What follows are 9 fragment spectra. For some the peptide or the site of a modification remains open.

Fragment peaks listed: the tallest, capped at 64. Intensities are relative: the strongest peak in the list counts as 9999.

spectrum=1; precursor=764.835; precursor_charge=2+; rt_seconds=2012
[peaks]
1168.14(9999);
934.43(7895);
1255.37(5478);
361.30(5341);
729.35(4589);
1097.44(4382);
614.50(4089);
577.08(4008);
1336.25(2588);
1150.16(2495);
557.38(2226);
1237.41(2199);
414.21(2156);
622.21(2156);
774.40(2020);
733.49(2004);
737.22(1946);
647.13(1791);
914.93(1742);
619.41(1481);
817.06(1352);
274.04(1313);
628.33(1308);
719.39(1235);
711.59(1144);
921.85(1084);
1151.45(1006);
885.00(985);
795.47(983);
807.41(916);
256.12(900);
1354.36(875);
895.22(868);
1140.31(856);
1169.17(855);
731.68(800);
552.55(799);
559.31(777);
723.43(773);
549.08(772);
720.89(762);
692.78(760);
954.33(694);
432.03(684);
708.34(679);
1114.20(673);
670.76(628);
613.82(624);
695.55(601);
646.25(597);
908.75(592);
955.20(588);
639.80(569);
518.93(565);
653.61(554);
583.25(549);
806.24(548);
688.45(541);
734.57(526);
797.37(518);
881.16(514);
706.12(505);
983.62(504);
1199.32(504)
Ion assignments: 361.30 y3, 557.38 y5, 614.50 y6, 774.40 y7, 934.43 y8, 1097.44 y9, 628.33 y11++, 692.78 y12++, 432.03 b4, 1168.14 b10, 1354.36 b12, 619.41 y11-H2O++, 414.21 b4-H2O, 577.08 b5-H2O, 737.22 b6-H2O, 954.33 b8-H2O, 1140.31 a10, 256.12 b2-H2O or y2-H2O, 274.04 b2 or y2, 1237.41 b11-H2O or y11-H2O, 1255.37 y11 or b11, 1169.17 b10 isotope
Best match: (+57.02)-SEGTYC(+57.02)C(+57.02)GPVSVR
Confidence in the match: medium
Alternatives: none

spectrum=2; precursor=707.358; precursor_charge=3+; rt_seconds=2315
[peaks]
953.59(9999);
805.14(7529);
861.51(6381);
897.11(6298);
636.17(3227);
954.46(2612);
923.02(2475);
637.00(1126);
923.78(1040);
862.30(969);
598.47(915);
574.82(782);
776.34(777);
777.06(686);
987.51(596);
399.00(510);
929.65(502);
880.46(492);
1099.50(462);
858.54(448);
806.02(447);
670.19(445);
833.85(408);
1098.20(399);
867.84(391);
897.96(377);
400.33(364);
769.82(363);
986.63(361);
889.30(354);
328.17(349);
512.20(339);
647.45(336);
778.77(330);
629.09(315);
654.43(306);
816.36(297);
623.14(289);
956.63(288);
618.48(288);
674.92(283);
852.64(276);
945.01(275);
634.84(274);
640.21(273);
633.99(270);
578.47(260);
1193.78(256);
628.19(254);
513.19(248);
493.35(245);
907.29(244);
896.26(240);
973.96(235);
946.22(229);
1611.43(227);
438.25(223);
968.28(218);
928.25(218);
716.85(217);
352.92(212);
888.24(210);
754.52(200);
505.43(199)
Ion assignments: 670.19 y5, 1098.20 y9, 776.34 y13++, 805.14 y14++, 861.51 y15++, 897.11 y16++, 598.47 y16+++, 953.59 y17++, 636.17 y17+++, 328.17 b3, 399.00 b4, 512.20 b5, 923.02 b17++, 987.51 b18++, 896.26 y7-H2O, 968.28 y8-NH3
Best match: TLLALGC(+57.02)HVGIADEH(+57.02)AEEK
Confidence in the match: medium
Alternatives: none

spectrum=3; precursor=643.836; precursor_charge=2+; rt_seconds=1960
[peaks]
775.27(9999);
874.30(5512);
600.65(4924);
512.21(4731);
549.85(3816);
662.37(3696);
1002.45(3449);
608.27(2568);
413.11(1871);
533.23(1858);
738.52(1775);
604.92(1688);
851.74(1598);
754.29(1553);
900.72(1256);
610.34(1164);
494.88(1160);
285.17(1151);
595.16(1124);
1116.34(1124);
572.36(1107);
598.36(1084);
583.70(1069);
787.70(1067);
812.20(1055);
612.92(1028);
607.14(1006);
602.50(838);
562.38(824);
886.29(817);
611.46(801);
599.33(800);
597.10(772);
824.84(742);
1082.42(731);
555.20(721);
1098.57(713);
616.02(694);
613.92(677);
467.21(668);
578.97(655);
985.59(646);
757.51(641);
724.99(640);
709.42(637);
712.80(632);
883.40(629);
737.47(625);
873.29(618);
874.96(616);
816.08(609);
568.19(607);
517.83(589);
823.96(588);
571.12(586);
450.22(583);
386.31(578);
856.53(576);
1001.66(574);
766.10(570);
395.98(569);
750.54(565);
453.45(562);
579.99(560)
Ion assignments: 533.23 y4, 662.37 y5, 775.27 y6, 874.30 y7, 1002.45 y8, 1116.34 y9, 285.17 b2, 413.11 b3, 512.21 b4, 754.29 b6, 883.40 b7, 549.85 y9-H2O++, 608.27 b5-NH3
Best match: (+57.02)-LNQVLEEEQK
Confidence in the match: medium
Alternatives: none

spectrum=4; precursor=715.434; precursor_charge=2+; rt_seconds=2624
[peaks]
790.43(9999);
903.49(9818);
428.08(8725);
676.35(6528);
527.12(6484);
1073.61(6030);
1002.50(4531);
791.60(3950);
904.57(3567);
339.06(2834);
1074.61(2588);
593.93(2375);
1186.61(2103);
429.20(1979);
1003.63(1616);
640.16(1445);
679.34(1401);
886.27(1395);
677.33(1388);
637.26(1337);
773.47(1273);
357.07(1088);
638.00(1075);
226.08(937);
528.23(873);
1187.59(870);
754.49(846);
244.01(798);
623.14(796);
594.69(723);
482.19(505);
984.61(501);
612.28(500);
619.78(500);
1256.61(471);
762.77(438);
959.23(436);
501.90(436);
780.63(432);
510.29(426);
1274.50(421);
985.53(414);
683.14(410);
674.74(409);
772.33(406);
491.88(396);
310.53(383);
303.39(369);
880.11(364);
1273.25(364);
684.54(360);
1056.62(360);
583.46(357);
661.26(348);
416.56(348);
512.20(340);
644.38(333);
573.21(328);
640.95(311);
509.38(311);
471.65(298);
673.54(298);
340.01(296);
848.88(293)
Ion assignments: 676.35 y5, 790.43 y6, 903.49 y7, 1002.50 y8, 501.90 y8++, 1073.61 y9, 1186.61 y10, 593.93 y10++, 637.26 y11++, 244.01 b2, 357.07 b3, 428.08 b4, 527.12 b5, 640.16 b6, 754.49 b7, 772.33 y6-H2O, 773.47 y6-NH3, 886.27 y7-NH3, 1056.62 y9-NH3, 1256.61 y11-NH3, 226.08 b2-H2O, 339.06 b3-H2O, 509.38 b5-H2O, 612.28 a6, 429.20 b4 isotope, 528.23 b5 isotope, 677.33 y5 isotope, 791.60 y6 isotope, 904.57 y7 isotope, 1003.63 y8 isotope, 1074.61 y9 isotope, 1187.59 y10 isotope
Best match: (+57.02)-VSLAVLNPYIKR
Confidence in the match: fairly high
Alternatives: none

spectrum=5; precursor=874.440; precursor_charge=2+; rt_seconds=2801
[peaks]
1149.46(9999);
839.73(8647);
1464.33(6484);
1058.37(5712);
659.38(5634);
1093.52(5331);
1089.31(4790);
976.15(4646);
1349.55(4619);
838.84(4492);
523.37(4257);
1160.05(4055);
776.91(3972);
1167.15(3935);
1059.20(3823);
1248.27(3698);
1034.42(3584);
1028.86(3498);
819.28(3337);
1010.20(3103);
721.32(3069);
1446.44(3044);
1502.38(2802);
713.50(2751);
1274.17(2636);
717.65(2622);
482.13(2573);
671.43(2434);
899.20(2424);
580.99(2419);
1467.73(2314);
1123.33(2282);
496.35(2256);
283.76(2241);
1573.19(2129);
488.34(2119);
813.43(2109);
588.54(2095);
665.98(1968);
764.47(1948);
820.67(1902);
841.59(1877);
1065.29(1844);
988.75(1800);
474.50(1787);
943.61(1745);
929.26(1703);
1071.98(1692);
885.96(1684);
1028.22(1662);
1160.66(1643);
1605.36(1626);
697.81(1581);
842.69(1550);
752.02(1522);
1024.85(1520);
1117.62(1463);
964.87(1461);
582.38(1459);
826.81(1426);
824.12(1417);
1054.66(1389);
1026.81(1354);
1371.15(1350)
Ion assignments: 659.38 y6, 1034.42 y9, 1149.46 y10, 1248.27 y11, 1349.55 y12, 1464.33 y13, 283.76 b2, 976.15 b8, 1089.31 b9, 1160.05 b10, 1274.17 b11, 1502.38 b13, 482.13 b4-H2O, 580.99 b5-H2O
Best match: (+57.02)-LLDTVDDM(+15.99)LANDIAR
Confidence in the match: medium
Alternatives: none

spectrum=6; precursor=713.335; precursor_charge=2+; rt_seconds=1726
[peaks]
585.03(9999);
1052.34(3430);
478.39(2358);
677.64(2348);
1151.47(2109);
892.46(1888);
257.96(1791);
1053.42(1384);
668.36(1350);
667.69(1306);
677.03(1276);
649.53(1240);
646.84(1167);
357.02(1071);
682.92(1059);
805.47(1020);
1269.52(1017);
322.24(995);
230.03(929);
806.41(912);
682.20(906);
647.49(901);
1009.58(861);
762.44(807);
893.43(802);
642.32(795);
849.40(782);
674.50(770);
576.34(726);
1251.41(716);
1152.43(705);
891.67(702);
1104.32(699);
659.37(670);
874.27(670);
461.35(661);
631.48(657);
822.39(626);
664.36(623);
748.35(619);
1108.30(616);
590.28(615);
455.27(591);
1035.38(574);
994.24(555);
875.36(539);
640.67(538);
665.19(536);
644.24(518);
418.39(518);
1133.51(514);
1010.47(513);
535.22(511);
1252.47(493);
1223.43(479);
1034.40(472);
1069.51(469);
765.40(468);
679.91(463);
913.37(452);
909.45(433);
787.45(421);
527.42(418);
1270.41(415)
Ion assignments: 322.24 y2, 478.39 y3, 664.36 y5, 765.40 y6, 822.39 y7, 909.45 y8, 455.27 y8++, 1069.51 y9, 585.03 y10++, 649.53 y11++, 257.96 b2, 357.02 b3, 762.44 b7, 1251.41 b11, 461.35 y3-NH3, 590.28 y4-NH3, 647.49 y5-NH3, 748.35 y6-NH3, 805.47 y7-NH3, 892.46 y8-NH3, 1151.47 y10-NH3, 230.03 a2, 576.34 a5, 893.43 y8-NH3 isotope, 1152.43 y10-NH3 isotope, 1252.47 b11 isotope
Best match: (+57.02)-AEVC(+57.02)SGTGERFR
Confidence in the match: low
Alternatives: AE(+57.02)VC(+57.02)SGTGERFR [very low]
Too few site-determining ions to place the modification firmly.

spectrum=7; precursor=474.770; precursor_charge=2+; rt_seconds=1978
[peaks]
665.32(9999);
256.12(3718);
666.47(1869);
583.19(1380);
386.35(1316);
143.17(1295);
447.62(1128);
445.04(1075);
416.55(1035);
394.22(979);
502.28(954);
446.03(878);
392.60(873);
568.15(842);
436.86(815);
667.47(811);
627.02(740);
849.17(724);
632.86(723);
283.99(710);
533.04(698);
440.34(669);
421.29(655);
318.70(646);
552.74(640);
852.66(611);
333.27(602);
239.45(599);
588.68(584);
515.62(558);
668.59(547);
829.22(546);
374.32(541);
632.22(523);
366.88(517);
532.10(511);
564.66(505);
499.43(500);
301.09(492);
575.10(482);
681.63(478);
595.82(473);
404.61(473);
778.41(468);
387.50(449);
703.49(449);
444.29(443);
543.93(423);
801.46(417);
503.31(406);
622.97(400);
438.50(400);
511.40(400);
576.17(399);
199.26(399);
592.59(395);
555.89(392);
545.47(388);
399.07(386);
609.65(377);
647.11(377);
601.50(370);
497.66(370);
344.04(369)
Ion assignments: 374.32 y3, 502.28 y4, 665.32 y5, 778.41 y6, 703.49 b5, 143.17 a1, 256.12 a2, 503.31 y4 isotope, 666.47 y5 isotope
Best match: (+57.02)-LLYQQAR
Confidence in the match: fairly high
Alternatives: none

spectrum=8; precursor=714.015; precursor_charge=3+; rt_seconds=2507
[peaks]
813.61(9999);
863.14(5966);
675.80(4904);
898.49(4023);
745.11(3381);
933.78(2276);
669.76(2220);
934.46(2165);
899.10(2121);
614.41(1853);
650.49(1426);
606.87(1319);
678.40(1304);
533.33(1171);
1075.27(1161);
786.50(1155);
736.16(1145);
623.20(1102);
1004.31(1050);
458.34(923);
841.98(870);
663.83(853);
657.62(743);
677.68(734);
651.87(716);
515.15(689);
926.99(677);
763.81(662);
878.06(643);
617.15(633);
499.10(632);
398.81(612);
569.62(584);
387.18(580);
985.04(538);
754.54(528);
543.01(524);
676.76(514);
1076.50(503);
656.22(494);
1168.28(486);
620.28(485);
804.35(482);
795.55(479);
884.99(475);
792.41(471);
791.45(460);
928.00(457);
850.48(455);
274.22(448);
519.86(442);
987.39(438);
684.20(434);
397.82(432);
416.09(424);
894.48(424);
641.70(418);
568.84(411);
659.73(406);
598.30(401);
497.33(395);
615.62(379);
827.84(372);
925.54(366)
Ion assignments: 387.18 y3, 458.34 y4, 614.41 y6, 786.50 y8, 1004.31 y9, 1075.27 y10, 606.87 y11++, 745.11 y13++, 813.61 y14++, 863.14 y15++, 898.49 y16++, 933.78 y17++, 623.20 y17+++, 675.80 y19+++, 274.22 b3, 416.09 b5, 515.15 b6, 533.33 b10++, 568.84 b11++, 677.68 b12++, 763.81 b14++, 792.41 b15++, 841.98 b16++, 926.99 b18++, 987.39 y9-NH3, 736.16 y13-H2O++ or y13-NH3++
Best match: DGTAAVHFEHAW(+31.99)GDGVAVLR
Confidence in the match: fairly high
Alternatives: none

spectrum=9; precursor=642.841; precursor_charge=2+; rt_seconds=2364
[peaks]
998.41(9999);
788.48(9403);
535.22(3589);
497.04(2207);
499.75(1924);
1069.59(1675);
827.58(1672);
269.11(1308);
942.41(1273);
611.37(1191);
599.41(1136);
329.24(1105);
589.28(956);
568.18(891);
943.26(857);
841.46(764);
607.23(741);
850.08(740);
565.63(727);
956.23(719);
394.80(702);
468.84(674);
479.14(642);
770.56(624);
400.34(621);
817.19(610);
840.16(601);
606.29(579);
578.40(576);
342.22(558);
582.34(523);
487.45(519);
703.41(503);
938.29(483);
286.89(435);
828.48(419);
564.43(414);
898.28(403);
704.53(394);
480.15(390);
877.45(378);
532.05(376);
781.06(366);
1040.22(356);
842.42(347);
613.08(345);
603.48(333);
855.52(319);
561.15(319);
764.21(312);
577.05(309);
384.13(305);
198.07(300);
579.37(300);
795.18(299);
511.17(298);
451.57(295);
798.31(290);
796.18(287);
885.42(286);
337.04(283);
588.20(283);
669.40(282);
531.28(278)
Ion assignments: 329.24 y3, 400.34 y4, 487.45 y5, 788.48 y8, 998.41 y10, 499.75 y10++, 1069.59 y11, 535.22 y11++, 384.13 b4, 497.04 b5, 798.31 b8, 885.42 b9, 198.07 b2-H2O, 269.11 b3-H2O, 479.14 b5-H2O
Best match: (+57.02)-ASAPLPGFSAPGR
Confidence in the match: low
Alternatives: none

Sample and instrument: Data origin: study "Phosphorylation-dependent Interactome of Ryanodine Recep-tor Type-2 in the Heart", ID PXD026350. The sample comes from Mus musculus. The study maps proteins that bind the cardiac ryanodine receptor RyR2 in mouse ventricles and asks how phosphorylation at serine 2814 changes these interactions. Wild-type ventricular lysates were pulled down with anti-RyR2 antibody, IgG isotype control or beads only. Parallel anti-RyR2 pull-downs were done from wild-type, S2814A (non-phosphorylatable) and S2814D (phosphomimetic) knock-in mice. Sample details: material: heart ventricle lysate. The enzyme used for digestion was trypsin. The spectra come from LTQ Orbitrap Discovery, and fragmentation was by CID. Fragment m/z values are accurate only to about 0.5.